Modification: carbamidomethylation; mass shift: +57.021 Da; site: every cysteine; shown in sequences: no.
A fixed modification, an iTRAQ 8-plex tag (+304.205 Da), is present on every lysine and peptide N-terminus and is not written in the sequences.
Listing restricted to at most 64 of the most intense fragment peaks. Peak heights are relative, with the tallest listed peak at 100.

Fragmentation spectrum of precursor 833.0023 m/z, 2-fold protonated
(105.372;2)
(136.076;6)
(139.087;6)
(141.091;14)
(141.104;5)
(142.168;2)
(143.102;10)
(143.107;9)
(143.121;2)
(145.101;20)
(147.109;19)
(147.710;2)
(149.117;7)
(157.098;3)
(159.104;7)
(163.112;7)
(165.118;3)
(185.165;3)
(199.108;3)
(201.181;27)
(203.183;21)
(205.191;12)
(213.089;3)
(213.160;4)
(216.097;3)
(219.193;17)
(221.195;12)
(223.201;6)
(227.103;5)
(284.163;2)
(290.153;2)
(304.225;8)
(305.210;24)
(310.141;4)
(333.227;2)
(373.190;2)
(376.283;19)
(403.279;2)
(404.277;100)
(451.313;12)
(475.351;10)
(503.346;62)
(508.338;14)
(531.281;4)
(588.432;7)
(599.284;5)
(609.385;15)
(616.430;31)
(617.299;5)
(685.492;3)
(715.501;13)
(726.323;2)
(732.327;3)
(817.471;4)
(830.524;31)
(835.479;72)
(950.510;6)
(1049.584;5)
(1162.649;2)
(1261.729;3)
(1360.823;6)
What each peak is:
451.31	y1 +K
508.34	y2 +G
609.39	y3 +T
835.48	y5 +PE
950.51	y6 +D
1049.58	y7 +V
1162.65	y8 +I
1261.73	y9 +V
404.28	b1 +V
503.35	b2 +V
616.43	b3 +I
715.50	b4 +V
830.52	b5 +D
817.47	y5-H2O
376.28	a1
475.35	a2
588.43	a3
185.17	int(VI-CO)
199.11	int(PE-CO)
213.16	int(VI)
227.10	int(PE)
305.21	tag ion
Putative IDs:
- VVIVDPETGK (near certain)
Elemental formula: C61[13C]14H129N17[15N]2O22 | Precursor error: -4.2 ppm | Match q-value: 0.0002 | Precursor neutral mass: 1663.990 Da | Residues the ladder does not order: P6-E7

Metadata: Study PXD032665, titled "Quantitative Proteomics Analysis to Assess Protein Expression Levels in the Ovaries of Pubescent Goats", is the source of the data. Origin (species): Capra hircus. The peptides come from proteins digested with trypsin. MS used: Q Exactive HF.